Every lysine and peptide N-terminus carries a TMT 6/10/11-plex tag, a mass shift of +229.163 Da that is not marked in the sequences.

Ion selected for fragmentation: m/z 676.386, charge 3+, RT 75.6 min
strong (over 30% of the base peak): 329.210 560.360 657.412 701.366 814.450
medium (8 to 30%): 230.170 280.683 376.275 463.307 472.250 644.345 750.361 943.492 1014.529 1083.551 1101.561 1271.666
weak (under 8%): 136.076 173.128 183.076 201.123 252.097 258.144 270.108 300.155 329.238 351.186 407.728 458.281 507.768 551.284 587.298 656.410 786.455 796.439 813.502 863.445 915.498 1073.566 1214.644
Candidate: VEGEGLEASIGVPPSK (prob. 99%)
Modifications: only the fixed ones
Theoretical neutral mass: 2026.1352 Da
Explained intensity: 89%
From protein: Adipocyte plasma membrane-associated protein Hemomucin (Hmu, Q9VB46)
Position in protein: 423-438
Observed mass: 2026.136 Da
Peak identities:
y1: 376.275
y2: 463.307
y3: 560.360
y3(2+): 280.683
y4: 657.412
y4(2+): 329.210
y6: 813.502
b1: 329.238
b2: 458.281
b4: 644.345
b5: 701.366
b6: 814.450
b7: 943.492
b8: 1014.529
b9: 1101.561
b10: 1214.644
b11: 1271.666
b6-H2O: 796.439
b9-H2O: 1083.551
a6: 786.455
a7: 915.498
a9: 1073.566
internal SI-CO: 173.128
internal SI: 201.123
internal SIG: 258.144
internal EGL: 300.155
cleaved tag: 230.170

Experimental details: Sampled organism(s): Drosophila melanogaster. Sample details: run type: fraction series; strain: w1118; material: thorax (skeletal muscle), male; mixed conditions: age 1 week and 8 weeks; fraction: 10. For digestion, trypsin was used. MS/MS on Orbitrap Fusion, fragmentation by HCD.